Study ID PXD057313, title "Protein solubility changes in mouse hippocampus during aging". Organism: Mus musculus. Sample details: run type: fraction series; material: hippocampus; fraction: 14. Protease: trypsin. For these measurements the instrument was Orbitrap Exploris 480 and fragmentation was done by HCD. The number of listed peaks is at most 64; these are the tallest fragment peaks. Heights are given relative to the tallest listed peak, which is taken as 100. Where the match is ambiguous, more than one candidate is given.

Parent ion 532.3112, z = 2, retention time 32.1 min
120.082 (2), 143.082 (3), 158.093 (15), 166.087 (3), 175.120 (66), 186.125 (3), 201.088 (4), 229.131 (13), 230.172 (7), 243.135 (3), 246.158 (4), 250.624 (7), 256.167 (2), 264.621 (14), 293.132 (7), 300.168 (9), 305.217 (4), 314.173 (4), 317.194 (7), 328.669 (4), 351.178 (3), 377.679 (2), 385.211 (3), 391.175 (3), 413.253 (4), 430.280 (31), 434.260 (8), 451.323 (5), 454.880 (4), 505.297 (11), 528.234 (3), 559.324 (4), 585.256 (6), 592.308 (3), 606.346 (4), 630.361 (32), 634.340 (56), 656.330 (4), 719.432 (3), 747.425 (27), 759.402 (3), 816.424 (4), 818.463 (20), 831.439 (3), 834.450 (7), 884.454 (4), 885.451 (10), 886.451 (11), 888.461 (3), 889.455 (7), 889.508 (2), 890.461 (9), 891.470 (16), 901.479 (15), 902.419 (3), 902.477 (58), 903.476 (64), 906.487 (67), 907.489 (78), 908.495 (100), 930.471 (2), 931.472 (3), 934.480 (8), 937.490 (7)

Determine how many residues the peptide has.
Residues: 7.

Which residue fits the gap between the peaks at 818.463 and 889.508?
The peaks are 71.045 apart, matching alanine (A) with residue mass 71.037.

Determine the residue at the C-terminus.
Arginine [R].

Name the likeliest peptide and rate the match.
(+304.21)-EAELAAR
Assignment confidence: high, 99%

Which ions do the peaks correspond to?
y1-NH3 158.09
y1 175.12
y2-NH3 229.13
y2 246.16
LAA internal 256.17
y3-NH3 300.17
tag ion 305.22
AEL internal 314.17
y3 317.19
AELA internal 385.21
y4-NH3 413.25
y4 430.28
b1 434.26
b2 505.30
y5 559.32
a3 606.35
y6 630.36
b3 634.34
a4 719.43
b4 747.43
b5 818.46
b6 889.51

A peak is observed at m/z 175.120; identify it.
m/z 175.120 is labelled y1, which refers to the last residue (R), charge 1+.

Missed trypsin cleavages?
Missed sites: 0.

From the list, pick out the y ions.
y1, y2, y3, y4, y5 and y6.